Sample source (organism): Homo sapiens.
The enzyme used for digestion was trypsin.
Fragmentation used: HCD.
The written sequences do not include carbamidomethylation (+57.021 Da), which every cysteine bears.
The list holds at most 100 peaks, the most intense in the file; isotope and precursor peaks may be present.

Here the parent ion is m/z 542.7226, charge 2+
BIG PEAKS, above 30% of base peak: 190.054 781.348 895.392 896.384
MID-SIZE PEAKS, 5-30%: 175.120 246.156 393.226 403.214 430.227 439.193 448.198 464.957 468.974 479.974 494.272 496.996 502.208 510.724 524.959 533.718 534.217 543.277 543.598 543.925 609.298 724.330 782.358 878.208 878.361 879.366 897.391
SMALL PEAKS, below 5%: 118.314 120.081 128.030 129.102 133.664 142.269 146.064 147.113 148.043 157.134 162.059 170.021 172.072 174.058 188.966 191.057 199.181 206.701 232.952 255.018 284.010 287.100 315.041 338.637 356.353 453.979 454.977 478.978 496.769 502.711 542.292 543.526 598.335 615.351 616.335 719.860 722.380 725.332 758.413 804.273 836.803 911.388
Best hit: (ac)-M(ox)NGDDTFAR (confidence 99%)
Modified residues: acetylation on the N-terminus and oxidation on M1
Monoisotopic mass: 1083.4291 Da
Matched intensity: 56%
Protein match: Protein SSX3 (SSX3, Q99909)
Protein positions: 1-9
Observed mass: 1083.431 Da
Residues the ladder does not order: none
Ions assigned: 175.12 -> y1; 246.16 -> y2; 393.23 -> y3; 494.27 -> y4; 609.30 -> y5; 724.33 -> y6; 781.35 -> y7; 895.39 -> y8; 448.20 -> y8++; 190.05 -> b1; 878.36 -> y8-NH3; 439.19 -> y8-H2O++; 162.06 -> a1; 510.72 -> prec-CH4SO++; 533.72 -> prec-H2O++; 172.07 -> internal NG; 287.10 -> internal NGD; 120.08 -> F immonium; 191.06 -> b1 isotope; 534.22 -> prec-H2O++ isotope; 725.33 -> y6 isotope; 879.37 -> y8-NH3 isotope